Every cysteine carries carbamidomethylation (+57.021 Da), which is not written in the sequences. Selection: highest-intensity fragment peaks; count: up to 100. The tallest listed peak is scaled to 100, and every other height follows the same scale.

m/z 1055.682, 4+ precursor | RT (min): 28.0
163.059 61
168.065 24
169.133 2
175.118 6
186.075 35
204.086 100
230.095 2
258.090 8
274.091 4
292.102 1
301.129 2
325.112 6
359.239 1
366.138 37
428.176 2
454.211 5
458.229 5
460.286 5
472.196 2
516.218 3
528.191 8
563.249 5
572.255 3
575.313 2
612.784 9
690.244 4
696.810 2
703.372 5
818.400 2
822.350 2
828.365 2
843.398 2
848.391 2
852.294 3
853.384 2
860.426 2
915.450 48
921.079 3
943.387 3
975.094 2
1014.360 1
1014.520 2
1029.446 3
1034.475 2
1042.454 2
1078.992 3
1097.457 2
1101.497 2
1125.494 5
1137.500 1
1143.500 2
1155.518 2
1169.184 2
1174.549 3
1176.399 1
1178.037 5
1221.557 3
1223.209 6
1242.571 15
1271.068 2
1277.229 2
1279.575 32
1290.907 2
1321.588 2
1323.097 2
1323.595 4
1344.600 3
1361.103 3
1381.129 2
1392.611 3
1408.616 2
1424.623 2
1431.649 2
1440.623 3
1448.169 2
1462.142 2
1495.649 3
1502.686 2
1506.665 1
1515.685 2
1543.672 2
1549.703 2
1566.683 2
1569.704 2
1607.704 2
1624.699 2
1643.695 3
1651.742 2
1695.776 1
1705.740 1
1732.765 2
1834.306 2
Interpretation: GLTFQQNASSM(ox)CVPDQDTAIR, glycosylated (about 1865 Da of glycan, composition uncertain) (0.90)
Observed mass: 4218.699 Da
Assigned peaks: 175.118: y(1), 359.239: y(3), 460.286: y(4), 575.313: y(5), 703.372: y(6), 818.400: y(7), 915.450: y(8), 458.229: y(8)^2, 1014.520: y(9), 1174.549: y(10), 1321.588: y(11), 1408.616: y(12), 1495.649: y(13), 1566.683: y(14), 1042.454: y(18)^2, 860.426: b(8), 1440.623: b(13), 1431.649: y(13)-64, 1502.686: y(14)-64, 843.398: b(8)-17, 168.065: ox HexNAc-2H2O, 186.075: ox HexNAc-H2O, 204.086: ox HexNAc, 366.138: ox HexHexNAc, 528.191: ox Hex2HexNAc, 853.384: Y1^3, 921.079: Y2^3, 975.094: Y3^3, 1178.037: Y0^2, 1279.575: Y1^2, 1462.142: Y3^2

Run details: Digested with trypsin. The method of fragmentation was HCD.